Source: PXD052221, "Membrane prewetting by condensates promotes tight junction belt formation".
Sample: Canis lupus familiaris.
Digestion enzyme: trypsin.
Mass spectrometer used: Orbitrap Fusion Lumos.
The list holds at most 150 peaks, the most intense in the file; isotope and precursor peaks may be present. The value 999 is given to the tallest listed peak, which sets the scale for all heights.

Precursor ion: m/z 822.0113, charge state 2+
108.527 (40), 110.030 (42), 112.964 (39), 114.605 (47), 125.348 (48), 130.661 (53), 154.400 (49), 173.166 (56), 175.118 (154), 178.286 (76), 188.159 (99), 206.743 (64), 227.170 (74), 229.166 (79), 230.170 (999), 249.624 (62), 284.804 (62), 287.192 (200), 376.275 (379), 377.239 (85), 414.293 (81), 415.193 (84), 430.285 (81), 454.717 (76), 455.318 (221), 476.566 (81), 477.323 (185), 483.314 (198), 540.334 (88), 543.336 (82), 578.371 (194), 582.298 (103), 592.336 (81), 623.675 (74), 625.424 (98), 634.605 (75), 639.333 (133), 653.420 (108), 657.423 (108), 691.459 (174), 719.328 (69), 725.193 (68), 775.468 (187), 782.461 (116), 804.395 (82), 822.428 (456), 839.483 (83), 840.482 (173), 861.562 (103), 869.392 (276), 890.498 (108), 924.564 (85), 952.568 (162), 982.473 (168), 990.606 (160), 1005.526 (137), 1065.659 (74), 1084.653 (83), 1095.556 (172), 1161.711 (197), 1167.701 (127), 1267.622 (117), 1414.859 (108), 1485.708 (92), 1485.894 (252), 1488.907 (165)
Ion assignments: y1+ +K[+229.1629] = 376.275 | y2+ +T = 477.323 | y3+ +T = 578.371 | y4+ +L = 691.459 | y6+ +GL = 861.562 | y7+ +E = 990.606 | b1+ +[+229.1629]-G = 287.192 | b3+ +PV = 483.314 | b4+ +G = 540.334 | b5+ +L = 653.420 | b6+ +E = 782.461 | b7+ +G = 839.483 | b8+ +L = 952.568 | b9+ +L = 1065.659 | y8-H2O++ = 543.336 | a3+ = 455.318 | a5+ = 625.424 | whole tag = 230.170
Ranked matches:
1. [+229.1629]-GPVGLEGLLTTK[+229.1629] | high, 99%
Modifications: a TMT 6/10/11-plex tag on the N-terminus and a TMT 6/10/11-plex tag on K12
Calculated monoisotopic mass: 1642.0071 Da
Precursor mass error: +0.6 ppm
Intensity explained: 41%
Bonds covered: 10 of 11
Species: Canis lupus
Precursor neutral mass: 1642.008 Da
Order not fixed by the main ion series: P2-V3